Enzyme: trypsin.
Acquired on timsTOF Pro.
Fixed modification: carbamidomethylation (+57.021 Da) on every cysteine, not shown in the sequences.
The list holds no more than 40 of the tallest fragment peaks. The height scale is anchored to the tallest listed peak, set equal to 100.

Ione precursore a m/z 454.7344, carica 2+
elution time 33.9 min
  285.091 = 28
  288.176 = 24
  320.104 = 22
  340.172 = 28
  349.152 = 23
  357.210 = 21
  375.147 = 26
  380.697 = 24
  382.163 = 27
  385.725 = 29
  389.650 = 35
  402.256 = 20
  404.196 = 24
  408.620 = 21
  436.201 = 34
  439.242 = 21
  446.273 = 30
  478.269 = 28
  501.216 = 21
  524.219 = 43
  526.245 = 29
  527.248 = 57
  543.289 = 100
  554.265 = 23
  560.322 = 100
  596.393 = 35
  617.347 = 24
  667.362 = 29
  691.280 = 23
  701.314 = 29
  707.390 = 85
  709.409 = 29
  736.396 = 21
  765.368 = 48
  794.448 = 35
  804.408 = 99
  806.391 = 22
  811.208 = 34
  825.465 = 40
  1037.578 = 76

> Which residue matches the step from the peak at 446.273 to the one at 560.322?
With a residue mass of 114.043, asparagine (N) matches the gap of 114.049.

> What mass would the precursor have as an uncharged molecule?
Result 907.454 Da; calc: (m/z − 1.00728) × 2.

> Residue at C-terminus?
That is lysine (K).

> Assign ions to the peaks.
y3 at 446.27, y4 at 560.32, y5 at 707.39, b3 at 349.15, y4-NH3 at 543.29

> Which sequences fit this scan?
NSFNIWK
Reliability: 90%